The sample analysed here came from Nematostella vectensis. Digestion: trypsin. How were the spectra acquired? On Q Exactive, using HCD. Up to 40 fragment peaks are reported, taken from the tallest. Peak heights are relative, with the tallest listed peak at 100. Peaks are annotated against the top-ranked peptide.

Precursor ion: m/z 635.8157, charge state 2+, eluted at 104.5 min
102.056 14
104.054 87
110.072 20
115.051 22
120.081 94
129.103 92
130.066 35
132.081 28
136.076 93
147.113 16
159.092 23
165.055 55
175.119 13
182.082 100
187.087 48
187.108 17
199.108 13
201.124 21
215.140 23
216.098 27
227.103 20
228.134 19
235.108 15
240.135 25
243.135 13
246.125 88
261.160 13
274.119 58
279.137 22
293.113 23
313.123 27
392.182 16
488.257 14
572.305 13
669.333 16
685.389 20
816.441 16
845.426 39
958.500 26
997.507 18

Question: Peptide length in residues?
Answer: 10 residues.

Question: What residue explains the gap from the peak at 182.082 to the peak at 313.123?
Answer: The residue matching the gap of 131.041 is methionine (M), residue mass 131.040.

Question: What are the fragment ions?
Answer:
- 104.054: imm M
- 136.076: imm Y
- 159.092: imm W
- 182.082: y1
- 216.098: int(TN)
- 228.134: int(NI)
- 246.125: a2
- 274.119: b2
- 313.123: y2
- 488.257: int(KDIM)
- 669.333: y5
- 845.426: b7
- 958.500: b8
- 997.507: y8

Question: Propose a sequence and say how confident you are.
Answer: SWTNIKDIMY, probability 0.99